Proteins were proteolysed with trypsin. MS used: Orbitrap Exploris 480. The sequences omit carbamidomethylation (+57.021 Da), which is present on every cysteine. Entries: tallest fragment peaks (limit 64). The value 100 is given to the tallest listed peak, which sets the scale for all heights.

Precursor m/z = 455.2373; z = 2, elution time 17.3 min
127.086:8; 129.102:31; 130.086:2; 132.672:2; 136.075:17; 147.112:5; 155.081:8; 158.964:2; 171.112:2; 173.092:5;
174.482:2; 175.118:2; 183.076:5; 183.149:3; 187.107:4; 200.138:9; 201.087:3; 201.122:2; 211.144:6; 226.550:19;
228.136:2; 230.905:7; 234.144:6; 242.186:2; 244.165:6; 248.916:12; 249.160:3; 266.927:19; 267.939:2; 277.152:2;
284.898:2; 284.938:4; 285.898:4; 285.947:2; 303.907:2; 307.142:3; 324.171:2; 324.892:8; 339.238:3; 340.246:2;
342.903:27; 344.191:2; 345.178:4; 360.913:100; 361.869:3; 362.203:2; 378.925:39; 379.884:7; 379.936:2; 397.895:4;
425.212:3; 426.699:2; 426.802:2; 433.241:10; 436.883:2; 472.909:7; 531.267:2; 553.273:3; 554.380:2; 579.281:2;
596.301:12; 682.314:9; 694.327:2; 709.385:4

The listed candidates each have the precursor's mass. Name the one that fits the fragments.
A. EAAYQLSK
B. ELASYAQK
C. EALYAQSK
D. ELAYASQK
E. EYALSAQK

EALYAQSK, listed as C. Number of matched b and y ions: 4 for A, 2 for B, 7 for C, 4 for D and 2 for E.

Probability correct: 99%
Interpreted peaks: 129.10 y1-H2O, 136.08 imm(Y), 596.30 y5, 433.24 y4, 234.14 y2, 147.11 y1, 173.09 a2, 183.08 b2-H2O, 345.18 y3-NH3, 709.39 y6, 201.09 b2, 130.09 y1-NH3, 344.19 y3-H2O, 362.20 y3, 579.28 y5-NH3